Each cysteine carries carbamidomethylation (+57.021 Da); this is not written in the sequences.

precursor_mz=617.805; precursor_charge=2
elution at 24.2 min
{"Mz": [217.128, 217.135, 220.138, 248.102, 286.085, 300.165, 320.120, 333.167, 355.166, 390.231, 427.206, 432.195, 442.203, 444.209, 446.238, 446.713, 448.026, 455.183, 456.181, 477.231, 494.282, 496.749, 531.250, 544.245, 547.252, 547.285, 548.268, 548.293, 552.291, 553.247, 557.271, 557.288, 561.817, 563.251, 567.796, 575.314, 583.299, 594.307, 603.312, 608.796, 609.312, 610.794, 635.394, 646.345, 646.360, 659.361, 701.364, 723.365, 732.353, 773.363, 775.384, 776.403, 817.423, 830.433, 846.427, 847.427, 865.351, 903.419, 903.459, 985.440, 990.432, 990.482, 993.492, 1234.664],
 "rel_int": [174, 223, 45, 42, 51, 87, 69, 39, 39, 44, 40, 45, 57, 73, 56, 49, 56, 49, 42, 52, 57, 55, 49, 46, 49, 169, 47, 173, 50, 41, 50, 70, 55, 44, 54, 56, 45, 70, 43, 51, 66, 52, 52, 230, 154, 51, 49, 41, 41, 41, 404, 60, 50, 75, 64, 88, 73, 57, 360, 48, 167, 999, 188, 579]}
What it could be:
#1 MLSGAEVTEAAR [high]
Molecular formula: C50H87N15O19S
Calculated mass: 1233.6023 Da
Explained intensity: 42%
Cleavages seen: 8 of 11
Source protein: DNA repair protein RecN (CCNA_02062, A0A0H3C835)
Location: 546-557
Protein's organism: Caulobacter vibrioides
Neutral mass: 1233.595 Da
Order taken from the database: E9-R12
Labelled peaks:
217.14  a_2+
300.17  y_3-NH3+
442.20  b_5-H2O+
446.24  y_4+
547.29  y_5+
552.29  y_11++
608.80  parent-H2O++
646.35  y_6+
775.38  y_7+
846.43  y_8+
903.46  y_9+
990.48  y_10+

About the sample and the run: Sample: Caulobacter vibrioides NA1000. Experimental condition: strain: NA1000; medium: PYE. The digestion used trypsin. What were the spectra measured on? timsTOF Pro.